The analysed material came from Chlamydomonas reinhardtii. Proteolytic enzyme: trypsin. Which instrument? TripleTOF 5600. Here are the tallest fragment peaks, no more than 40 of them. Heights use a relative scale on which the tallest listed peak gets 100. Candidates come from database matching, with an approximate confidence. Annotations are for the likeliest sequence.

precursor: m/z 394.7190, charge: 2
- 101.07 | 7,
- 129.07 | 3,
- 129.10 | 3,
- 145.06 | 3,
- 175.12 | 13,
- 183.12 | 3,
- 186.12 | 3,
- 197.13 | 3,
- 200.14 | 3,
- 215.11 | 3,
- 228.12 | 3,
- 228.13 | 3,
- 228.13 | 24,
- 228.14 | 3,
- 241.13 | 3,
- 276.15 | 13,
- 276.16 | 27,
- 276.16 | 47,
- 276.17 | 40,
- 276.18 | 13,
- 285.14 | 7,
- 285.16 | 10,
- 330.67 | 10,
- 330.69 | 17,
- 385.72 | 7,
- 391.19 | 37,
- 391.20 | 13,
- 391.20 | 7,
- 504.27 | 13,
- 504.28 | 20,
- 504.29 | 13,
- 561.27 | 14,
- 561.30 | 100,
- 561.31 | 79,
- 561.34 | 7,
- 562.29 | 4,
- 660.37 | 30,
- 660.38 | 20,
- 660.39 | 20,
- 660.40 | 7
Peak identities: 175.12 y1, 276.16 y2, 391.20 y3, 504.27 y4, 561.30 y5, 660.37 y6, 330.69 y6^2, 129.07 b2, 228.13 b3, 285.16 b4, 101.07 a2, 200.14 a3, 385.72 precursor-H2O^2
Peptide: GAVGLDTR (confidence 0.99)
Modified residues: none
Formula: C32H57N11O12
Precursor error: +5.9 ppm
Share of listed intensity explained: 44%
Bonds covered: 6 of 7
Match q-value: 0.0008
Neutral mass: 787.423 Da
Order not fixed by the main ion series: G1-A2